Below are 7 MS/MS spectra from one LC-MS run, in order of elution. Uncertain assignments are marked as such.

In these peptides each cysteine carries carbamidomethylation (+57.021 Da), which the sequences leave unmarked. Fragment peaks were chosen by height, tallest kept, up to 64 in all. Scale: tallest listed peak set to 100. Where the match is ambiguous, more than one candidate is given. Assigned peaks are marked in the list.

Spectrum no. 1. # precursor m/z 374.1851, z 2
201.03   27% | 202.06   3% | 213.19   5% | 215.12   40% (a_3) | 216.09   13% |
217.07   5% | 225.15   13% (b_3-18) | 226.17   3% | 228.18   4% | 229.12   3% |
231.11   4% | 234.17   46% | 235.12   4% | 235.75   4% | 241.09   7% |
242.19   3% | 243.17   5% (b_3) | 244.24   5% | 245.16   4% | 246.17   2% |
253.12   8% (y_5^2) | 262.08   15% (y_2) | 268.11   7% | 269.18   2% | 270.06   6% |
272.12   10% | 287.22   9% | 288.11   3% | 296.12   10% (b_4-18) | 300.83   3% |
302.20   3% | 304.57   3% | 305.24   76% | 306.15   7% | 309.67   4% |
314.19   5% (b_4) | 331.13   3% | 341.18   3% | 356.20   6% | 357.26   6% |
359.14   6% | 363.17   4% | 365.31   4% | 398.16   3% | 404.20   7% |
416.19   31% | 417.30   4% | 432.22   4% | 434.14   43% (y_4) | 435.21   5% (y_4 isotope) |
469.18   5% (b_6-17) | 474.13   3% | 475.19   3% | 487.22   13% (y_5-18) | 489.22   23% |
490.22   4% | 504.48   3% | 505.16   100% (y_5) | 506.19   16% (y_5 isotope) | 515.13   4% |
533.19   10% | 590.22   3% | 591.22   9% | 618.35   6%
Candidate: GGQATADK
Confidence in the match: 0.35
Could also be: another sequence or form [0.65]
Observed mass: 746.356 Da

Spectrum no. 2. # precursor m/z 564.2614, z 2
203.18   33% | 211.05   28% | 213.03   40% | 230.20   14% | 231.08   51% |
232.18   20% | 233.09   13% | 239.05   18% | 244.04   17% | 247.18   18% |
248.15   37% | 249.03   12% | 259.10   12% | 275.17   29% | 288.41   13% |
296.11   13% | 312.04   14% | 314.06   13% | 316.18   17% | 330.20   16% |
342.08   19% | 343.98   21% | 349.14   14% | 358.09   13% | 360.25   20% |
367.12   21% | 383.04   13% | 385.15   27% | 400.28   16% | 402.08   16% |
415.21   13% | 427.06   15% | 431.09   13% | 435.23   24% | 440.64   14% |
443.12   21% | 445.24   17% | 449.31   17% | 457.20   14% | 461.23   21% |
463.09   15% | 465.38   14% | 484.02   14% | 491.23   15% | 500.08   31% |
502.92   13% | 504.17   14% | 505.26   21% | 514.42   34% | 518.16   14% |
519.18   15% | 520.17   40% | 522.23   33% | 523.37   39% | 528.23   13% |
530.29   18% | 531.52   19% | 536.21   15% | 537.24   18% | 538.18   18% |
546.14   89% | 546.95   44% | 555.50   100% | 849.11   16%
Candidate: unidentified
Observed mass: 1126.508 Da

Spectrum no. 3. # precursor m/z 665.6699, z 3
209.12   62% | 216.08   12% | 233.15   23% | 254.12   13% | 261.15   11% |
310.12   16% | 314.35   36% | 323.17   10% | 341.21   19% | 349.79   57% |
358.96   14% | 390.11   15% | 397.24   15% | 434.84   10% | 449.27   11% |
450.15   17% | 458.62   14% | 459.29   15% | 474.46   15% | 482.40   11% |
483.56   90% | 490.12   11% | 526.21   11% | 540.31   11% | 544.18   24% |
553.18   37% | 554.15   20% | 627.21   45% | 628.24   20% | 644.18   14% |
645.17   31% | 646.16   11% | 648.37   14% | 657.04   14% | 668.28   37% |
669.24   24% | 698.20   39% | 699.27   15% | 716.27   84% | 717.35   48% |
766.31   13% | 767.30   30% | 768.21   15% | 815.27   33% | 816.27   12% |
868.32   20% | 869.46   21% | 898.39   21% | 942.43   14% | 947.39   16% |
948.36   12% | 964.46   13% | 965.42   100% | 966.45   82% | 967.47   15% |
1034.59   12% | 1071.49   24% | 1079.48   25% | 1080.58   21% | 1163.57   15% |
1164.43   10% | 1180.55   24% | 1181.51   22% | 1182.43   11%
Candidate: unassigned
Observed mass: 1993.988 Da

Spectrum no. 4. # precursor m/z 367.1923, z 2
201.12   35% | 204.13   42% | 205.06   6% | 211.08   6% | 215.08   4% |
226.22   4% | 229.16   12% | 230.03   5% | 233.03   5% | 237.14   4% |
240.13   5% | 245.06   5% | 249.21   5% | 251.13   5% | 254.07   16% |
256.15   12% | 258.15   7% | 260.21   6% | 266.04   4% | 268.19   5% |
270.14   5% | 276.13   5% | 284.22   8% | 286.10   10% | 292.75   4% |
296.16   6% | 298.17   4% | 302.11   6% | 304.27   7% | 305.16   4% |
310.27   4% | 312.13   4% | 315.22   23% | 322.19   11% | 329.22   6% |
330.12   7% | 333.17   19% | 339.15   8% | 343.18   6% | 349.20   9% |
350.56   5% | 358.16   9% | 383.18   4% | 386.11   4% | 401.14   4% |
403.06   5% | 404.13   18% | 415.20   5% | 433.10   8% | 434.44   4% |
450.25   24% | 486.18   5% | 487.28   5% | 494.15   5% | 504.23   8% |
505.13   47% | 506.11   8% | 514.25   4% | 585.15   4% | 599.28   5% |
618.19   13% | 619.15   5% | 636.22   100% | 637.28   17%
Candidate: unassigned
Observed mass: 732.370 Da

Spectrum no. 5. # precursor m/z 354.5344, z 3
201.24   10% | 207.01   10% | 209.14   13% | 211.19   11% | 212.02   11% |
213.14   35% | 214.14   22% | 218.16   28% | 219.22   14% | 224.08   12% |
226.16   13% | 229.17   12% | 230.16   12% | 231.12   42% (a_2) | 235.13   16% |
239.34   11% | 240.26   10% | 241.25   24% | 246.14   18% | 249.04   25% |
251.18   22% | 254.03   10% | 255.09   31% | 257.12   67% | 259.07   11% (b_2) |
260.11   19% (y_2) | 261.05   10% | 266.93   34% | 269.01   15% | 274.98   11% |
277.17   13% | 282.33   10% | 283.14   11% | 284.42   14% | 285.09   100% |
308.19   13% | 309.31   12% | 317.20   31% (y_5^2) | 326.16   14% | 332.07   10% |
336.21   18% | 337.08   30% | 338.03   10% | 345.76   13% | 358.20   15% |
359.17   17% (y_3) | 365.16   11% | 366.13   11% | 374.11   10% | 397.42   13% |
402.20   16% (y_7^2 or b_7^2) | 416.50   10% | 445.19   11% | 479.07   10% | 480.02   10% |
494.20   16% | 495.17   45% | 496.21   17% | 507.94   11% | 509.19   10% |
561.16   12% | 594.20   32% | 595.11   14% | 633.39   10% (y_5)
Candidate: (-17.03)-QFGIHHVLK
Confidence in the match: 0.40
Could also be: another sequence or form [0.60]
Observed mass: 1060.581 Da

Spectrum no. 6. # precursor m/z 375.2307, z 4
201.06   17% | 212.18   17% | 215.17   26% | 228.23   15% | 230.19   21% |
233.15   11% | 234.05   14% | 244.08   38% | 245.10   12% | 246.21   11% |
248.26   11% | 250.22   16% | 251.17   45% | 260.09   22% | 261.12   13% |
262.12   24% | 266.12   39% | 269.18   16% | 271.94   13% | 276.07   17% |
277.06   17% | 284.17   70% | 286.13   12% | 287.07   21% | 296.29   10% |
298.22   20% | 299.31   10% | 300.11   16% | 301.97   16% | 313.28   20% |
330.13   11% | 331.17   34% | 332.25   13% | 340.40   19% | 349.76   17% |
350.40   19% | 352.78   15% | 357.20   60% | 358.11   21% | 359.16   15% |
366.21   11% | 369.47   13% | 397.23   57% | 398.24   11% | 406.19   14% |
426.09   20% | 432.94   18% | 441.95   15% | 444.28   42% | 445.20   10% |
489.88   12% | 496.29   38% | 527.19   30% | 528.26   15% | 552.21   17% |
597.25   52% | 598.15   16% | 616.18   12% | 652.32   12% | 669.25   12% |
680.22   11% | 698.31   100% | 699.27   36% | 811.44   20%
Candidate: no reliable match
Observed mass: 1496.894 Da

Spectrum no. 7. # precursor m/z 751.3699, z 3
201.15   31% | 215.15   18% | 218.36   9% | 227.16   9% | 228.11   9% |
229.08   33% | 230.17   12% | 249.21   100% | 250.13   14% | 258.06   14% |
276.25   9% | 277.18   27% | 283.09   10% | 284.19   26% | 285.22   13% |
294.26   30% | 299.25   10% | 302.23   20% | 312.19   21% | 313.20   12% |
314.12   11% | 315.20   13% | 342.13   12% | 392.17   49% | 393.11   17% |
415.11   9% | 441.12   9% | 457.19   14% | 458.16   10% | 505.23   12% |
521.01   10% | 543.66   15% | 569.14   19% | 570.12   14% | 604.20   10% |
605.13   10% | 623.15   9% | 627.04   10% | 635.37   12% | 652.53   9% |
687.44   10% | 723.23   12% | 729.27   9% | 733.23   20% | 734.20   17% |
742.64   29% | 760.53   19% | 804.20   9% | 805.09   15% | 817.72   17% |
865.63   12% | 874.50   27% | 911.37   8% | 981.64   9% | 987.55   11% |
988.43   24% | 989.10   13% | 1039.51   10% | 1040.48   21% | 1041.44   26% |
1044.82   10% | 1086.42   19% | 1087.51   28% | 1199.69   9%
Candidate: no confident match
Observed mass: 2251.088 Da

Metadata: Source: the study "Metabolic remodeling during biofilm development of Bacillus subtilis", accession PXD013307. The sample under study is from Bacillus subtilis subsp. subtilis NCIB 3610 = ATCC 6051 = DSM 10. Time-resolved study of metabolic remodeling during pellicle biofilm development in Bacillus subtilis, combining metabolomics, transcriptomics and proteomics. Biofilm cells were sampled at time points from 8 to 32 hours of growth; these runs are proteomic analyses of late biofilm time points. Sample conditions: strain: NCIB 3610; material: pellicle biofilm cells; time: 28 h. Proteins were digested with trypsin. Note that fragmentation was by HCD. Low-resolution MS/MS; allow 0.5 m/z on fragment masses.